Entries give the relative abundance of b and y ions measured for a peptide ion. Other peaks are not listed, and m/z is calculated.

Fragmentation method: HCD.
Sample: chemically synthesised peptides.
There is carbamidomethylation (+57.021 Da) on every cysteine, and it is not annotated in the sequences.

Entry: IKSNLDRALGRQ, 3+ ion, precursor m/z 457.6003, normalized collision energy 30
(147.0764;5.00) [y1]
(242.1863;3.00) [b2]
(350.7143;5.00) [y6(2+)]
(408.2278;2.00) [y7(2+)]
(464.7698;1.00) [y8(2+)]
(521.7913;5.00) [y9(2+)]
(544.3202;1.00) [y5]
(565.3073;100.00) [y10(2+)]
(629.3547;37.01) [y11(2+)]

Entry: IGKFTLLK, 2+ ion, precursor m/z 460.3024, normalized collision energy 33
(147.1128;89.01) [y1]
(171.1128;13.00) [b2]
(260.1969;42.99) [y2]
(299.2078;6.00) [b3]
(373.2809;8.00) [y3]
(375.2496;13.00) [y6(2+)]
(403.7604;37.01) [y7(2+)]
(446.2762;8.00) [b4]
(474.3286;18.01) [y4]
(547.3239;24.00) [b5]
(621.3970;58.98) [y5]
(660.4079;38.99) [b6]
(749.4920;17.00) [y6]
(773.4920;4.00) [b7]
(806.5134;100.00) [y7]

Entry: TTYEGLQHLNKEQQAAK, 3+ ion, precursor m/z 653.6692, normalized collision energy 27
(147.1128;2.00) [y1]
(203.1026;26.00) [b2]
(218.1499;1.00) [y2]
(289.1870;2.00) [y3]
(366.1660;2.00) [b3]
(458.7460;1.00) [y8(2+)]
(495.2086;2.00) [b4]
(515.2880;1.00) [y9(2+)]
(545.3042;2.00) [y5]
(583.8174;5.00) [y10(2+)]
(647.8467;3.00) [y11(2+)]
(674.3468;2.00) [y6]
(704.3888;4.00) [y12(2+)]
(732.8995;42.99) [y13(2+)]
(797.4208;38.99) [y14(2+)]
(802.4418;2.00) [y7]
(871.4288;3.00) [b15(2+)]
(878.9525;100.00) [y15(2+)]
(916.4847;4.00) [y8]
(929.4763;8.00) [y16(2+)]
(1029.5687;2.00) [y9]
(1166.6277;2.00) [y10]

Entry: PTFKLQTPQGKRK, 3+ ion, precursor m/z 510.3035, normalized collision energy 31
(147.1128;31.01) [y1]
(199.1077;37.01) [b2]
(346.1761;6.00) [b3]
(357.2245;50.00) [y6(2+)]
(407.7483;11.00) [y7(2+)]
(408.7343;6.00) [b7(2+)]
(471.7776;5.00) [y8(2+)]
(474.2711;12.00) [b4]
(488.3304;18.99) [y4]
(528.3196;31.01) [y9(2+)]
(587.3552;7.00) [b5]
(592.3671;36.01) [y10(2+)]
(616.3889;12.00) [y5]
(665.9013;100.00) [y11(2+)]
(713.4417;60.99) [y6]
(715.4138;8.00) [b6]
(716.4252;96.00) [y12(2+)]
(814.4894;16.00) [y7]
(816.4614;12.00) [b7]
(942.5479;9.00) [y8]
(1055.6320;7.00) [y9]

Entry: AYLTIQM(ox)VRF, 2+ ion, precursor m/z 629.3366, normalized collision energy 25
(166.0863;3.00) [y1]
(235.1077;75.00) [b2]
(322.1874;15.00) [y2]
(348.1918;25.00) [b3]
(348.6785;2.00) [y5(2+)]
(405.2206;8.00) [y6(2+)]
(421.2558;11.00) [y3]
(449.2395;20.00) [b4]
(455.7444;6.00) [y7(2+)]
(512.2864;33.01) [y8(2+)]
(546.7972;4.00) [b9(2+)]
(562.3235;4.00) [b5]
(568.2912;18.01) [y4]
(593.8181;4.00) [y9(2+)]
(690.3821;2.00) [b6]
(696.3497;70.02) [y5]
(809.4338;47.00) [y6]
(837.4175;2.00) [b7]
(910.4815;100.00) [y7]
(936.4859;2.00) [b8]
(1023.5656;40.99) [y8]

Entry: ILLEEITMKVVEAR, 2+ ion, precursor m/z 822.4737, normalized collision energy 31
(175.1190;12.00) [y1]
(227.1754;81.01) [b2]
(246.1561;39.99) [y2]
(340.2595;17.00) [b3]
(375.1987;8.00) [y3]
(467.2629;2.00) [y8(2+)]
(469.3021;10.00) [b4]
(474.2671;18.01) [y4]
(523.8050;9.00) [y9(2+)]
(573.3355;25.00) [y5]
(588.3263;16.00) [y10(2+)]
(598.3447;18.99) [b5]
(652.8476;26.00) [y11(2+)]
(701.4304;33.01) [y6]
(709.3896;66.99) [y12(2+)]
(711.4287;3.00) [b6]
(765.9316;38.99) [y13(2+)]
(832.4709;37.01) [y7]
(933.5186;100.00) [y8]
(1046.6027;50.00) [y9]
(1170.6803;3.00) [b10]
(1175.6453;45.00) [y10]
(1304.6879;43.99) [y11]
(1417.7720;27.00) [y12]

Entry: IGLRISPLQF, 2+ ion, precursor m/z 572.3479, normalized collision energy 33
(166.0863;21.00) [y1]
(171.1128;2.00) [b2]
(294.1448;11.00) [y2]
(320.7107;6.00) [b6(2+)]
(369.2371;30.00) [b7(2+)]
(425.7791;3.00) [b8(2+)]
(440.2980;6.00) [b4]
(553.3820;3.00) [b5]
(640.4141;47.00) [b6]
(737.4669;8.00) [b7]
(850.5509;100.00) [b8]
(978.6095;24.00) [b9]
(1030.6044;5.00) [y9]

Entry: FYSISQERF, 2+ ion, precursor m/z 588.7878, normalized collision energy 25
(311.1390;25.00) [b2]
(322.1874;2.00) [y2]
(398.1711;13.00) [b3]
(433.7220;1.00) [y7(2+)]
(451.2299;4.00) [y3]
(506.2484;3.00) [b8(2+)]
(515.2536;4.00) [y8(2+)]
(579.2885;7.00) [y4]
(666.3206;41.99) [y5]
(779.4046;17.00) [y6]
(866.4366;100.00) [y7]
(1011.4894;1.00) [b8]
(1029.5000;8.00) [y8]

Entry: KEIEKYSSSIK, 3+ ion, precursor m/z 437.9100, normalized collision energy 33
(147.1128;53.99) [y1]
(258.1448;14.29) [b2]
(260.1969;17.46) [y2]
(342.6818;3.18) [y6(2+)]
(347.2289;14.29) [y3]
(371.2289;19.05) [b3]
(396.2185;1.59) [b6(2+)]
(406.7292;9.53) [y7(2+)]
(434.2609;33.33) [y4]
(439.7346;1.59) [b7(2+)]
(471.2505;3.18) [y8(2+)]
(483.2505;19.05) [b8(2+)]
(500.2715;19.05) [b4]
(521.2930;100.00) [y5]
(526.7666;1.59) [b9(2+)]
(527.7926;9.53) [y9(2+)]
(583.3086;19.05) [b10(2+)]
(592.3139;12.70) [y10(2+)]
(628.3665;12.70) [b5]
(684.3563;60.31) [y6]
(812.4512;19.05) [y7]
(878.4618;1.59) [b7]
(941.4938;17.46) [y8]
(1052.5259;4.76) [b9]

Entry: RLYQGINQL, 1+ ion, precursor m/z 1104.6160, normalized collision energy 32
(270.1924;42.99) [b2]
(374.2034;24.00) [y3]
(433.2558;35.01) [b3]
(561.3143;62.01) [b4]
(618.3358;41.99) [b5]
(672.3675;33.01) [y6]
(731.4199;42.99) [b6]
(835.4308;21.00) [y7]
(845.4628;100.00) [b7]
(973.5214;85.01) [b8]

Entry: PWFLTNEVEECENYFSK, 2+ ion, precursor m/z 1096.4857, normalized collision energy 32
(147.1128;7.00) [y1]
(234.1448;17.00) [y2]
(284.1393;100.00) [b2]
(381.2133;16.00) [y3]
(431.2078;66.99) [b3]
(544.2766;20.00) [y4]
(645.3395;6.00) [b5]
(658.3195;14.00) [y5]
(759.3824;4.00) [b6]
(787.3621;5.00) [y6]
(888.4250;5.00) [b7]
(947.3928;14.00) [y7]
(987.4935;3.00) [b8]
(1076.4353;13.00) [y8]
(1116.5360;4.00) [b9]
(1205.4779;21.00) [y9]
(1304.5464;15.00) [y10]
(1433.5890;9.00) [y11]
(1547.6318;12.00) [y12]
(1648.6948;16.00) [b13]
(1761.7635;8.00) [y14]
(1908.8320;6.00) [y15]

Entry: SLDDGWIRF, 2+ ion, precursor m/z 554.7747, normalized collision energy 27
(166.0863;6.00) [y1]
(201.1234;30.00) [b2]
(316.1503;8.00) [b3]
(322.1874;11.00) [y2]
(431.1772;3.00) [b4]
(435.2714;11.00) [y3]
(472.2352;2.00) [b8(2+)]
(511.2587;2.00) [y8(2+)]
(621.3508;6.00) [y4]
(674.2780;1.00) [b6]
(678.3722;20.00) [y5]
(793.3992;23.00) [y6]
(908.4261;100.00) [y7]
(943.4632;3.00) [b8]
(1021.5101;1.00) [y8]

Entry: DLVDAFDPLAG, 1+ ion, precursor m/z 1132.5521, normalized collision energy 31
(229.1183;73.00) [b2]
(260.1605;9.00) [y3]
(328.1867;32.01) [b3]
(357.2133;100.00) [y4]
(443.2137;37.01) [b4]
(472.2402;17.00) [y5]
(514.2507;49.00) [b5]
(661.3192;20.00) [b6]
(776.3461;11.00) [b7]
(986.4829;7.00) [b9]
(1057.5200;7.00) [b10]

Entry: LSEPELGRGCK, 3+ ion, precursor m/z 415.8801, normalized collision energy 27
(147.1128;2.00) [y1]
(201.1234;6.00) [b2]
(289.1474;1.00) [y5(2+)]
(345.6894;3.00) [y6(2+)]
(410.2107;3.00) [y7(2+)]
(458.7371;100.00) [y8(2+)]
(523.2584;5.00) [y9(2+)]
(566.7744;27.00) [y10(2+)]
(577.2875;7.00) [y5]
(690.3716;8.00) [y6]
(819.4141;4.00) [y7]
(916.4669;9.00) [y8]